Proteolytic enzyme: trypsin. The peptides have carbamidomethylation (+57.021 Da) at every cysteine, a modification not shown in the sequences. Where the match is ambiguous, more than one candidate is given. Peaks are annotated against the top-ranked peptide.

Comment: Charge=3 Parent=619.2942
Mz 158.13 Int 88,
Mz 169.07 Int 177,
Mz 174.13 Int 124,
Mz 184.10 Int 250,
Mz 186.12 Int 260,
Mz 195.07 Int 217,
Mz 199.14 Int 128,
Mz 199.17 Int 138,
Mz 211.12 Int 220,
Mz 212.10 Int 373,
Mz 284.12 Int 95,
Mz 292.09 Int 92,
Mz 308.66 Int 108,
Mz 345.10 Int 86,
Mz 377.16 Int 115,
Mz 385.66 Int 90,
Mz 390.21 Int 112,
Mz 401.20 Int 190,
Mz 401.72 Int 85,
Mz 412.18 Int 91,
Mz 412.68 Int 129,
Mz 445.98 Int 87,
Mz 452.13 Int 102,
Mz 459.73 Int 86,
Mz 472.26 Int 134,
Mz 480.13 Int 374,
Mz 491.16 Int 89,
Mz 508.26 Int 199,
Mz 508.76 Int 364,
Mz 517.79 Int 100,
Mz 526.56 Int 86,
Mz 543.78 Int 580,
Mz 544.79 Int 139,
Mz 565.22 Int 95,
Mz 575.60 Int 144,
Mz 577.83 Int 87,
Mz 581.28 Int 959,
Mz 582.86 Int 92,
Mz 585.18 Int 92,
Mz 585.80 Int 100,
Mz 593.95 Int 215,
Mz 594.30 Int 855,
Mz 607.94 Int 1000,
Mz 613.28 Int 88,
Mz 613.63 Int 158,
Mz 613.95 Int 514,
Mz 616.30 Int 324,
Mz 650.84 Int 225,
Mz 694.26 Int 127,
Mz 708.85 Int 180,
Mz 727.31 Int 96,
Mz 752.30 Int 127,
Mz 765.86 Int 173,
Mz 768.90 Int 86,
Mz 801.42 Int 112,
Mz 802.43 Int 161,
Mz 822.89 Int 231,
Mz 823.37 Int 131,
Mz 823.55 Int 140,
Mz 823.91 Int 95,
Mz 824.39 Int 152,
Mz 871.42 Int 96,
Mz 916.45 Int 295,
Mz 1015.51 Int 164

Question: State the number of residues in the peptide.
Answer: Its length is 17 residues.

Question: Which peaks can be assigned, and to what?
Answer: 390.21 -> y3, 616.30 -> y5, 308.66 -> y5^2, 801.42 -> y7, 916.45 -> y8, 1015.51 -> y9, 508.26 -> y9^2, 543.78 -> y10^2, 594.30 -> y11^2, 650.84 -> y12^2, 765.86 -> y14^2, 822.89 -> y15^2, 871.42 -> y16^2, 581.28 -> y16^3, 212.10 -> b2, 195.07 -> b2-17, 184.10 -> a2, 613.28 -> p-18^3, 284.12 -> internal PEG, 401.20 -> internal DLTA

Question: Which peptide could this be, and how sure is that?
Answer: NPNDDLTAVDGKPEGWK
Reliability: very high